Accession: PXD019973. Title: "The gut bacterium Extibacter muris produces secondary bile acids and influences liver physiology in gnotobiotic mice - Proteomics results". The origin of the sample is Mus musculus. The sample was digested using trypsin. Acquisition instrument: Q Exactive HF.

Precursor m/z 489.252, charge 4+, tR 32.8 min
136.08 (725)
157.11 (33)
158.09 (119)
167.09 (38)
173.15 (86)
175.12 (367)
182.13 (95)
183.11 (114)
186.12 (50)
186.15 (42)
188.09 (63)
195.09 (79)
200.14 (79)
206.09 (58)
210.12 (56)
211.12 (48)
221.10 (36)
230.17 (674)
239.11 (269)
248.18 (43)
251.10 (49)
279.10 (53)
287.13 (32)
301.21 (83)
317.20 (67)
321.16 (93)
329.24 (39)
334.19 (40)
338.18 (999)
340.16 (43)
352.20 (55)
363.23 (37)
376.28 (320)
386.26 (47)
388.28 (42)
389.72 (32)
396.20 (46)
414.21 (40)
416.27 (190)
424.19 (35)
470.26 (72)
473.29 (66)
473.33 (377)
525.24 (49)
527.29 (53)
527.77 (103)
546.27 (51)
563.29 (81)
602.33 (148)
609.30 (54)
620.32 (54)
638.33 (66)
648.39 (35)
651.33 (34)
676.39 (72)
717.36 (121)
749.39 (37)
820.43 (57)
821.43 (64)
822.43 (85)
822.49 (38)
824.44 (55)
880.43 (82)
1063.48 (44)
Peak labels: 175.12 [y1], 338.18 [y2], 470.26 [y5^2], 527.77 [y6^2], 609.30 [y7^2], 352.20 [b3], 638.33 [b6], 157.11 [y1-H2O], 158.09 [y1-NH3], 321.16 [y2-NH3], 334.19 [b3-H2O], 620.32 [b6-H2O], 287.13 [internal TGQ], 340.16 [internal THT], 424.19 [internal HTGQ], 602.33 [internal DEK(tmt)], 717.36 [internal DEK(tmt)D], 136.08 [immonium Y], 230.17 [tag ion]
Peptide: ITHTGQVYDEK(tmt)DYR (very high, 99%)
Mods: a TMT 6/10/11-plex tag on K11
Matched intensity: 52%
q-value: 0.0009
Protein: NADH dehydrogenase [ubiquinone] iron-sulfur protein 6, mitochondrial (Ndufs6, P52503)
Residues: 31-44
Taxon: Mus musculus
Neutral mass: 1952.979 Da